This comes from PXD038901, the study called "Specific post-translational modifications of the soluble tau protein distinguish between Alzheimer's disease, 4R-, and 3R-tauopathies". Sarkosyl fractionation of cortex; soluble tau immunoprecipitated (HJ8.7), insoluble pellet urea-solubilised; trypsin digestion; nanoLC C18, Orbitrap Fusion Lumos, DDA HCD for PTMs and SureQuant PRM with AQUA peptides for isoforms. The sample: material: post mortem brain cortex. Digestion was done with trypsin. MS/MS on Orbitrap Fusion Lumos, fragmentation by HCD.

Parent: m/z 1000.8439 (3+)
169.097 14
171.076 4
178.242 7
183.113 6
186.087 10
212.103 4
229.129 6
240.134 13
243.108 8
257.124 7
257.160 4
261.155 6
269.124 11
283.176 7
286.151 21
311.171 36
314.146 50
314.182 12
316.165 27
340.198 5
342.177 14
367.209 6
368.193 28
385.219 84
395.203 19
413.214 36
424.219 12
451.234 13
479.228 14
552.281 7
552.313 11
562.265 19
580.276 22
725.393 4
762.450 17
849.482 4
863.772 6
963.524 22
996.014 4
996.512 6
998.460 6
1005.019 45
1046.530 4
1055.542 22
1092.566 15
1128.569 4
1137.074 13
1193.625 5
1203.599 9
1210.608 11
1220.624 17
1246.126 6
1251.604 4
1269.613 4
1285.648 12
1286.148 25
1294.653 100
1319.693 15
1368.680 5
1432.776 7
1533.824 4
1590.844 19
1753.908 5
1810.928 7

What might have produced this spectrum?
1. AGGAGVPAFYTPTGYGTLVQEGGSPIKYNK	secure

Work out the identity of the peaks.
PA internal	169.097
b3	186.087
a4	229.129
GGAG internal	243.108
b4	257.124
y2	261.155
a5	286.151
b5	314.146
PAF internal	316.165
a6	385.219
b6-H2O	395.203
b6	413.214
y3	424.219
PAFY internal	479.228
y4	552.313
PAFYT internal	580.276
y6	762.450
y7	849.482
y9	963.524
y19-H2O++	996.014
y19-NH3++	996.512
y19++	1005.019
y20-H2O++	1046.530
y20++	1055.542
y10	1092.566
y21-NH3++	1128.569
y21++	1137.074
y11-NH3	1203.599
y22++	1210.608
y11	1220.624
y23++	1246.126
y24-H2O++	1285.648
y24-NH3++	1286.148
y24++	1294.653
y12	1319.693
y13	1432.776
y14	1533.824
y15	1590.844
y16	1753.908
y17	1810.928

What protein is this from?
Succinyl-CoA:3-ketoacid coenzyme A transferase 1, mitochondrial (OXCT1, P55809), residues 147 to 176.

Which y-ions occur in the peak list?
y2, y3, y4, y6, y7, y9, y10, y11, y12, y13, y14, y15, y16, y17, y19, y20, y21, y22, y23 and y24.

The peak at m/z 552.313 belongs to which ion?
It is y4 at m/z 552.313: the last 4 residues (KYNK), charge 1+.